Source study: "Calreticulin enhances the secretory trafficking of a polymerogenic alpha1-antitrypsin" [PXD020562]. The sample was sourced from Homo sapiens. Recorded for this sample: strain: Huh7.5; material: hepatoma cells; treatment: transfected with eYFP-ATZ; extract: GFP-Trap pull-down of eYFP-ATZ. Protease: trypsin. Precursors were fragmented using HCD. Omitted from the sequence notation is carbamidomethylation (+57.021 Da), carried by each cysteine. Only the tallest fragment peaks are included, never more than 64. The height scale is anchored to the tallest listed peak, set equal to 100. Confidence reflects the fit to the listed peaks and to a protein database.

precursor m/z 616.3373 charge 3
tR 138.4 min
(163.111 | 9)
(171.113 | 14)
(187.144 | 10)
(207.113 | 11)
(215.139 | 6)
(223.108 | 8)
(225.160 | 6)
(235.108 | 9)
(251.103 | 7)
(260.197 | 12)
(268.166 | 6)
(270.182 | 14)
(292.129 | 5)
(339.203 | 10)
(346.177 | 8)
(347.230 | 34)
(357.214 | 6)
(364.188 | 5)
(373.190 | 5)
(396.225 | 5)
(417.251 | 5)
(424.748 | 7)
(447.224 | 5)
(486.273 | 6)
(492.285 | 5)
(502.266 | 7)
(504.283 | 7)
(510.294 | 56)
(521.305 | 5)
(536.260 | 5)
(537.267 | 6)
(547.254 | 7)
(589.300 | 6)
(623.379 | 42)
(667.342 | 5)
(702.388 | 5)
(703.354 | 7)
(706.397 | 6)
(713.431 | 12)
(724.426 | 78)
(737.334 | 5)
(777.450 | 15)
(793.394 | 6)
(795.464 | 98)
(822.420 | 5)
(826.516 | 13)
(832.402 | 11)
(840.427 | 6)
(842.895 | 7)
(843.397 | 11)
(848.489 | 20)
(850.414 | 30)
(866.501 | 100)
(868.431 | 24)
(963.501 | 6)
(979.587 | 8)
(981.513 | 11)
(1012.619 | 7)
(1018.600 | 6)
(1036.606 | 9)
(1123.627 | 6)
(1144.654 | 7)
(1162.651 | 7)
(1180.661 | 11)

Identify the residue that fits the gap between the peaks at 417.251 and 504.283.
The gap equals 87.032 and corresponds to serine (S), which has a residue mass of 87.032.

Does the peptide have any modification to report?
None to report.

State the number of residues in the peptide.
Its length is 18 residues.

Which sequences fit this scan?
IGVFSYGSGLAATLYSLK [secure, 99%]

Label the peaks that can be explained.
[(260.20, "y(2)"), (347.23, "y(3)"), (510.29, "y(4)"), (623.38, "y(5)"), (724.43, "y(6)"), (795.46, "y(7)"), (866.50, "y(8)"), (979.59, "y(9)"), (1036.61, "y(10)"), (1180.66, "y(12)"), (171.11, "b(2)"), (270.18, "b(3)"), (417.25, "b(4)"), (504.28, "b(5)"), (667.34, "b(6)"), (981.51, "b(10)"), (492.29, "y(4)-18"), (777.45, "y(7)-18"), (848.49, "y(8)-18"), (424.75, "y(8)-18(2+)"), (1018.60, "y(10)-18"), (1162.65, "y(12)-18"), (486.27, "b(5)-18"), (793.39, "b(8)-18"), (850.41, "b(9)-18"), (963.50, "b(10)-18"), (187.14, "internal TL-28"), (207.11, "internal FS-28"), (215.14, "internal TL"), (223.11, "internal SY-28"), (235.11, "internal FS"), (251.10, "internal SY"), (346.18, "internal LYS-18"), (357.21, "internal LAAT"), (364.19, "internal LYS")]

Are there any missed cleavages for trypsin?
No.

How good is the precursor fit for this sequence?
The calculated m/z is 616.3365, so the error is +1.3 ppm.

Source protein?
Hydroxymethylglutaryl-CoA synthase, cytoplasmic (HMGCS1, Q01581), residues 370 to 387.